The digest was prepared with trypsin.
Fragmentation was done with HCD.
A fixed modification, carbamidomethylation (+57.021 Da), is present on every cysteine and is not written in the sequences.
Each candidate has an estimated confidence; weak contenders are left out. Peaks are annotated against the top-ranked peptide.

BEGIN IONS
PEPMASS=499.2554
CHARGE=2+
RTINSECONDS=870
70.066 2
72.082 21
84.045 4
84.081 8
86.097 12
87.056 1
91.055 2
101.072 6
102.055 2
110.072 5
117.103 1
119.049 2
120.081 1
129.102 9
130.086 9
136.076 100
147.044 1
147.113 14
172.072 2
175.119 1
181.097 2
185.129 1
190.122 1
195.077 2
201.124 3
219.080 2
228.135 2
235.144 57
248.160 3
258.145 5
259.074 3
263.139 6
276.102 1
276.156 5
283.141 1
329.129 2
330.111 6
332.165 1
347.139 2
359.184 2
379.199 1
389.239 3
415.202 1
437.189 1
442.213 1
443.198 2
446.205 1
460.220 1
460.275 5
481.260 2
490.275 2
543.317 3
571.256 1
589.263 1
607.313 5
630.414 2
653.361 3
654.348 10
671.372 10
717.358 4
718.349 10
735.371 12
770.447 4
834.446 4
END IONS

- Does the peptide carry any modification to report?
  Yes. On the peptide: oxidation on M4.

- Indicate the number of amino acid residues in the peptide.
  8 amino acid residues.

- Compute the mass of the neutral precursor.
  M = (m/z − 1.00728) × 2 = 996.496 Da.

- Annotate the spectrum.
  - 72.08: Imm-V
- 84.05: Imm-E-H2O
- 84.08: Imm-K-NH3
- 86.10: Imm-L/I
- 101.07: Imm-Q
- 102.06: Imm-E
- 129.10: y1-H2O
- 130.09: y1-NH3
- 136.08: Imm-Y
- 147.11: y1
- 185.13: AL internal
- 219.08: M(+15.99)A internal
- 228.14: VQ internal
- 235.14: a2
- 258.15: y2-H2O
- 263.14: b2
- 276.10: QM(+15.99) internal
- 276.16: y2
- 332.17: M(+15.99)AL internal
- 347.14: QM(+15.99)A internal
- 359.18: y6-H2O^2
- 389.24: y3
- 446.21: VQM(+15.99)A internal
- 460.22: QM(+15.99)AL internal
- 460.28: y4
- 543.32: y5-CH4SO
- 607.31: y5
- 671.37: y6-CH4SO
- 717.36: y6-H2O
- 718.35: y6-NH3
- 735.37: y6
- 834.45: y7

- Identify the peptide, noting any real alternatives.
  YVQM(+15.99)ALEK
Probability: 99%

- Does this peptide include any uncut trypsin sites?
  No site was missed.

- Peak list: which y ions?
  y1, y2, y3, y4, y5, y6 and y7.

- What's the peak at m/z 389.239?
  m/z 389.239 corresponds to y3, i.e. the last 3 residues (LEK), charge 1+.